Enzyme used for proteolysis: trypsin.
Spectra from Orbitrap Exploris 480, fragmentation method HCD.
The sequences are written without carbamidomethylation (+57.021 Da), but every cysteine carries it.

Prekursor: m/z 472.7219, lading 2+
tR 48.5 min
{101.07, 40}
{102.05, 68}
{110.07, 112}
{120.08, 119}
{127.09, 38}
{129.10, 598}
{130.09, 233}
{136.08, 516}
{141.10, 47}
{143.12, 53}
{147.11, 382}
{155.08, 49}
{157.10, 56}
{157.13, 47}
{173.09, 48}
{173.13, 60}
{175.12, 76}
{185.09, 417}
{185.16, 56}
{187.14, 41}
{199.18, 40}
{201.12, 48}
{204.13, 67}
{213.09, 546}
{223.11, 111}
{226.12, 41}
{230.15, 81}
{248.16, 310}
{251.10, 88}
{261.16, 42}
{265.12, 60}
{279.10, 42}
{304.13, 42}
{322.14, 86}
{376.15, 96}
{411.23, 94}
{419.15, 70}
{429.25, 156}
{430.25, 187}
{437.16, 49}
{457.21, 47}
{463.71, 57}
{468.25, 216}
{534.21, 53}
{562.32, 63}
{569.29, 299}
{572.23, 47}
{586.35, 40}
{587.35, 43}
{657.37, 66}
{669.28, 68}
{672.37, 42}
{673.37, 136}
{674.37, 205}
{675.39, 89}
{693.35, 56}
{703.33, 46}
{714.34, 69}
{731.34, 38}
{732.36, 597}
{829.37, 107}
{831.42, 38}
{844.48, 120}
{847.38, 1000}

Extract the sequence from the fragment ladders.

Precursor (2+) at m/z 472.7219: neutral mass 943.429 Da.

y fragments, read from the C-terminus, starting with one water and one proton (19.018):
y1 147.11: +128.09 = K
y2 248.16: +101.05 = T
y3 411.23: +163.07 = Y
y4 468.25: +57.02 = G
y5 569.29: +101.04 = T
y6 732.36: +163.07 = Y
y7 847.38: +115.02 = D
Gap from the last y ion to MH+: 97.06 = P

b series, read from the N-terminus, beginning at a proton (1.007):
b2 213.09: +212.08 = a mass that would fit D + P
b3 376.15: +163.06 = Y
b5 534.21: +158.06 = a mass that would fit A + S, or G + T
Spacing between the final b ion and MH+ minus water: 392.22 = an unread stretch

For the matched peptide, PDYTGYTK, the calculated mass is 943.429 Da.

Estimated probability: 99%
Ion assignments: y(1)-18 = 129.10, y(1)-17 = 130.09, Y immonium = 136.08, y(1) = 147.11, a(2) = 185.09, b(2) = 213.09, y(2)-18 = 230.15, y(2) = 248.16, internal DY-28 = 251.10, internal YT = 265.12, internal DY = 279.10, internal YTG-18 = 304.13, internal YTG = 322.14, b(3) = 376.15, y(3) = 411.23, internal DYTG = 437.16, prec-18^2 = 463.71, y(4) = 468.25, b(5) = 534.21, y(5) = 569.29, y(6)-18 = 714.34, y(6) = 732.36, y(7)-18 = 829.37, y(7) = 847.38